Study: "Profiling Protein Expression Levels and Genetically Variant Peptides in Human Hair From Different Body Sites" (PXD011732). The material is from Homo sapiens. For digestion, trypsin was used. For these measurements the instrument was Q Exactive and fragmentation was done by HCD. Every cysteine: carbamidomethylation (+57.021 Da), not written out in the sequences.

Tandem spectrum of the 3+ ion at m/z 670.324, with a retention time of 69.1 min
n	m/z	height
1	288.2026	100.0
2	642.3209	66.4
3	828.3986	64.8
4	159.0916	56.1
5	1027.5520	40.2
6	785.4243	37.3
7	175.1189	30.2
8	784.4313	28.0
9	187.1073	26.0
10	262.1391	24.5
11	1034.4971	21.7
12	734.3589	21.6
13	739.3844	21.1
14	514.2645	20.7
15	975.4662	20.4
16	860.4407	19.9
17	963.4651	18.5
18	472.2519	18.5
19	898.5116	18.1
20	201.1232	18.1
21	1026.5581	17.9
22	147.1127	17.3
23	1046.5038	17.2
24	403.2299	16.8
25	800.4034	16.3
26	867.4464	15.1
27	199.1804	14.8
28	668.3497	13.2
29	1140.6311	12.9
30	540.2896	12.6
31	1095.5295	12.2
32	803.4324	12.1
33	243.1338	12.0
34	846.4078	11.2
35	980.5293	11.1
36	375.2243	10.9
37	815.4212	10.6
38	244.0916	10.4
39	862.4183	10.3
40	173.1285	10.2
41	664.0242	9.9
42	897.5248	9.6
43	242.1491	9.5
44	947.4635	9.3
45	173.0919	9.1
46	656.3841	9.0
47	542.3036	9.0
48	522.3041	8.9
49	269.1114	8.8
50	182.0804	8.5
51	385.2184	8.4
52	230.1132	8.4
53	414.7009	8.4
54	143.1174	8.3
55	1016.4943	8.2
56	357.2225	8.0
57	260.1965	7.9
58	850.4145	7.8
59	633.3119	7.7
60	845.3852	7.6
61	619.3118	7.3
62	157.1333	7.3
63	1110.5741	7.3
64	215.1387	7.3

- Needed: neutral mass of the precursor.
  Neutral mass: 2007.950 Da; formula: (m/z − 1.00728) × 3.

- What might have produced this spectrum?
  REVEQWFATQTEELN[+0.9840]K
Match confidence: almost certain

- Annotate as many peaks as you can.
  147.1127 → y1
262.1391 → y2
375.2243 → y3
633.3119 → y5
734.3589 → y6
862.4183 → y7
963.4651 → y8
1034.4971 → y9
385.2184 → b3
514.2645 → b4
642.3209 → b5
828.3986 → b6
414.7009 → b6 2+
975.4662 → b7
1046.5038 → b8
845.3852 → y7-NH3
1016.4943 → y9-H2O
357.2225 → a3
800.4034 → a6
159.0916 → W immonium

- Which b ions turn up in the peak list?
  b3, b4, b5, b6, b7 and b8.

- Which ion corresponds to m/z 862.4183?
  That's y7 at m/z 862.4183, in other words the last 7 residues (QTEELNK), charge 1+.